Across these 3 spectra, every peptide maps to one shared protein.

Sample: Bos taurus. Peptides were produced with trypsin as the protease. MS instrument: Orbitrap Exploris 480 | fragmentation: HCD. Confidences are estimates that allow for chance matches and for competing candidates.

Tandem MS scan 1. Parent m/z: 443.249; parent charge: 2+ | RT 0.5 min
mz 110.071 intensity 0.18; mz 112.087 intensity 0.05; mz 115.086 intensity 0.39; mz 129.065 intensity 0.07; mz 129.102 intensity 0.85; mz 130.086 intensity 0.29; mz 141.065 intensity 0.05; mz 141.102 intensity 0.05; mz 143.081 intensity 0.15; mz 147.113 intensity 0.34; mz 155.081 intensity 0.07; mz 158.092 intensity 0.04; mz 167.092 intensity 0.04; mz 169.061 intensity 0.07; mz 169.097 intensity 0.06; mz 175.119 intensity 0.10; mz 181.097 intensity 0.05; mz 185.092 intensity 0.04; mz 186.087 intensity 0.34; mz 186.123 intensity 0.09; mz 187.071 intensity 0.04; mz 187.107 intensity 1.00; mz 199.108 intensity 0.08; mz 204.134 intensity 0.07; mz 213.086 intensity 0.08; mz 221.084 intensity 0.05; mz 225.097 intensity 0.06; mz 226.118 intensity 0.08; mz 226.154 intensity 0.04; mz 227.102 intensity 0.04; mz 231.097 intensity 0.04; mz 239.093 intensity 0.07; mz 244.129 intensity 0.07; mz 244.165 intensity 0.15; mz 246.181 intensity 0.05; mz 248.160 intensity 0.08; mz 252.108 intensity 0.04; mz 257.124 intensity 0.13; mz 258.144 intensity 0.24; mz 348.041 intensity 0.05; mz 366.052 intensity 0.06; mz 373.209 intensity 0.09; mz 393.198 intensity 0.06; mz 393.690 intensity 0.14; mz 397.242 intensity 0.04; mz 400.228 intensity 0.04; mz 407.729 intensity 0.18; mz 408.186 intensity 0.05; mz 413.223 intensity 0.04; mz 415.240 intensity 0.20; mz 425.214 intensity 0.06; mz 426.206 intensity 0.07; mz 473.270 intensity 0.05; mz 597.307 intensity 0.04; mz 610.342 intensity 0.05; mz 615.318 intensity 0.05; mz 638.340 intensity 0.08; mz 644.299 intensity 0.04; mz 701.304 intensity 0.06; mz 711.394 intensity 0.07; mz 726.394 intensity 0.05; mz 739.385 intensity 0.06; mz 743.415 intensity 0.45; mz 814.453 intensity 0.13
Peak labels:
ion	m/z
y1 +K	147.113
y2 +T	248.160
y5 +PGA	473.270
y8 +GGR	743.415
y9 +A	814.453
y9(2+)	407.729
b2 +AA	143.081
b4 +GG	257.124
b5 +R	413.223
b8 +PGA	638.340
b9 +T	739.385
y1-H2O	129.102
y1-NH3	130.086
y8-NH3	726.394
a2	115.086
a8	610.342
internal-AGG	186.087
internal-PGA	226.118
imm(R-NH3)	112.087
Leading candidate: AAGGRPGATK
Certainty: secure

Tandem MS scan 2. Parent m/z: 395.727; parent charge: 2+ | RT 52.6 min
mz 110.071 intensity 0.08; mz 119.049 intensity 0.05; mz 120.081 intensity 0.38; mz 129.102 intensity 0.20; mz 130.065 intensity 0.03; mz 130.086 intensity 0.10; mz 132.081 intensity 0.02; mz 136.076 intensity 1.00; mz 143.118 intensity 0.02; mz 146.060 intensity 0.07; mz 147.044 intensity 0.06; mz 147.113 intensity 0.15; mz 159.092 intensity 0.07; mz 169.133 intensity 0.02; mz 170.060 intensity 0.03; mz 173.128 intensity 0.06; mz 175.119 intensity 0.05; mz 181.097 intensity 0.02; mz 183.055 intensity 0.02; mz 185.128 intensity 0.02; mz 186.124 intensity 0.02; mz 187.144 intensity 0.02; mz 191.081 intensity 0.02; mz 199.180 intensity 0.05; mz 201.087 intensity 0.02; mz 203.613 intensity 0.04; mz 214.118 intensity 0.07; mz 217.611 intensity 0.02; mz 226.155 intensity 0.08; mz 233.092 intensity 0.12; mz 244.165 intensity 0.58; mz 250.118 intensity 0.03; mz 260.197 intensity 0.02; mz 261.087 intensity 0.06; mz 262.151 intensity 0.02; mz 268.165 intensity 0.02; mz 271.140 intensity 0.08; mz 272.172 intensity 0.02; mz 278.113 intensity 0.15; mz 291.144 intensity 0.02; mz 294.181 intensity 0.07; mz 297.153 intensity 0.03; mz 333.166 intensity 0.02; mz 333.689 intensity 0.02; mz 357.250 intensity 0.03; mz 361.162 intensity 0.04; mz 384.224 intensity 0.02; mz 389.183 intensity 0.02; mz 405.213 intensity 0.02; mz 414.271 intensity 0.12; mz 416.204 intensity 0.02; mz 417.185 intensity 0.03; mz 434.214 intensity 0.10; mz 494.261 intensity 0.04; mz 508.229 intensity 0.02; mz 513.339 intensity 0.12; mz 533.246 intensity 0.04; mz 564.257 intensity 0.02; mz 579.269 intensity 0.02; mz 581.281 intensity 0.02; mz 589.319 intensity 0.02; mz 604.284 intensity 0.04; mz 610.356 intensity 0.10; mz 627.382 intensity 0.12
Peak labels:
ion	m/z
y1 +K	147.113
y2 +P	244.165
y3 +L	357.250
y4 +G	414.271
y5 +V	513.339
y6 +N	627.382
b2 +YN	278.113
y1-H2O	129.102
y1-NH3	130.086
y2-H2O	226.155
y6-NH3	610.356
b2-NH3	261.087
a2	250.118
internal-NV-CO	186.124
internal-NV	214.118
internal-GLP	268.165
internal-NVG	271.140
internal-NVGL	384.224
imm(Y)	136.076
Leading candidate: YNVGLPK
Certainty: secure

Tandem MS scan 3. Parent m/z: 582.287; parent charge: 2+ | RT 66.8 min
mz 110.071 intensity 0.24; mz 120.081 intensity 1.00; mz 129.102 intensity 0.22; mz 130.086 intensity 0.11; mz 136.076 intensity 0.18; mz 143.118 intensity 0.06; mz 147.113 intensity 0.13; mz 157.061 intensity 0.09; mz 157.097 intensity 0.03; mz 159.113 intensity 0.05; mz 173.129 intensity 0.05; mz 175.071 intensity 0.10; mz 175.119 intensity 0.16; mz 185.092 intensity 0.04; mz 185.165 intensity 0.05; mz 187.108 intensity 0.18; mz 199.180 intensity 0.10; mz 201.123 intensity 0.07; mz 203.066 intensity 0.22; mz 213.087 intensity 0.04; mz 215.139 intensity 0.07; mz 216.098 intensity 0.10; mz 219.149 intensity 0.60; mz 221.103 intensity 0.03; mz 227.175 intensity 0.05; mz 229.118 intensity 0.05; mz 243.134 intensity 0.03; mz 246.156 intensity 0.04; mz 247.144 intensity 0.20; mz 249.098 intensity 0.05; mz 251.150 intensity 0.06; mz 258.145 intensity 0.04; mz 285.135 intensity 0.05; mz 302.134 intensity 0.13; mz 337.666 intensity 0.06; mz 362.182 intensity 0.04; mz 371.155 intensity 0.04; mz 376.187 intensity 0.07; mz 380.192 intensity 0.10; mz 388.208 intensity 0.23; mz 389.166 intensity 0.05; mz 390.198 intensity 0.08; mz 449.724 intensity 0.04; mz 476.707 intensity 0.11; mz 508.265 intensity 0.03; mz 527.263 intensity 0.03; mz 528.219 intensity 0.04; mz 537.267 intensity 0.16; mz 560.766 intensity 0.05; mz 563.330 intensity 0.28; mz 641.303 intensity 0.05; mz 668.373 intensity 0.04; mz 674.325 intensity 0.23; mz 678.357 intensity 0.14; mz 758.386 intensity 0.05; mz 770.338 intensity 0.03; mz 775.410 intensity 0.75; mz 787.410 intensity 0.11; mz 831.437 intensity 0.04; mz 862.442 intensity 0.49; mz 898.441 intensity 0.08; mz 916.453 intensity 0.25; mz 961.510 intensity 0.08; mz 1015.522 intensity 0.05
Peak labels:
ion	m/z
y1 +R	175.119
y4 +FQL	563.330
y5 +D	678.357
y6 +P	775.410
y6(2+)	388.208
y7 +S	862.442
y8 +V	961.510
b2 +SD	203.066
b3 +V	302.134
b4 +S	389.166
y6-NH3	758.386
b4-H2O	371.155
a2	175.071
internal-SP-CO	157.097
internal-VS-CO	159.113
internal-SP	185.092
internal-VS	187.108
internal-PD	213.087
imm(F)	120.081
Leading candidate: SDVSPDFQLR
Certainty: secure

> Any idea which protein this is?
Integrin alpha-2 (ITGA2, P53710).

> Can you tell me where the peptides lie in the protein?
YNVGLPK (19-25), SDVSPDFQLR (139-148), AAGGRPGATK (256-265).

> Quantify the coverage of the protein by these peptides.
Coverage by residue: 27 of 1170 (2%).